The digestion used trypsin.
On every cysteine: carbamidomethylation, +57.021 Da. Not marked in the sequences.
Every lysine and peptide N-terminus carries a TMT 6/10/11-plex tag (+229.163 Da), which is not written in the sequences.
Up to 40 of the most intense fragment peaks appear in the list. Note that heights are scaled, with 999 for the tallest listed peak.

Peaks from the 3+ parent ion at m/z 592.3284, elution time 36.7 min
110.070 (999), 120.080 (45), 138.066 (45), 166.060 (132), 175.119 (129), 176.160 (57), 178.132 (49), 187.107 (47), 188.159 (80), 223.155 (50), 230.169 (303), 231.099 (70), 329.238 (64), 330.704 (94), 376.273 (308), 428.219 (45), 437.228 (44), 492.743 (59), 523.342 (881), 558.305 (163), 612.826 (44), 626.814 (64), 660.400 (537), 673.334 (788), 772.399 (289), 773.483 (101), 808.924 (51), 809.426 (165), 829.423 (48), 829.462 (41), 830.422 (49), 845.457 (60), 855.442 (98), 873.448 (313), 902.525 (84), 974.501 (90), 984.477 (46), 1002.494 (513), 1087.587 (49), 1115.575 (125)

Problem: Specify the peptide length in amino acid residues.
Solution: 12 amino acid residues.

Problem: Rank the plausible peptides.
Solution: VGGDDVTELHFK
Posterior probability: 0.99

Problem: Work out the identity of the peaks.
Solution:
* 110.07 = Imm-H
* 120.08 = Imm-F
* 230.17 = cleaved tag
* 231.10 = int(TE)
* 329.24 = b1
* 330.70 = y3²⁺
* 376.27 = y1
* 523.34 = y2
* 558.31 = b4
* 626.81 = b10²⁺
* 660.40 = y3
* 673.33 = b5
* 772.40 = b6
* 773.48 = y4
* 845.46 = a7
* 855.44 = b7-H2O
* 873.45 = b7
* 902.53 = y5
* 974.50 = a8
* 984.48 = b8-H2O
* 1002.49 = b8
* 1115.58 = b9

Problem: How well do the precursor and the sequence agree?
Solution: Error in ppm: -1.9 (calculated m/z 592.3295).

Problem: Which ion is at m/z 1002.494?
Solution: m/z 1002.494, ion b8, the first 8 residues (VGGDDVTE), charge 1+.

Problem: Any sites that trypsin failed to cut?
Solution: None were missed.

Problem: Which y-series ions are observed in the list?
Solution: y1, y2, y3, y4 and y5.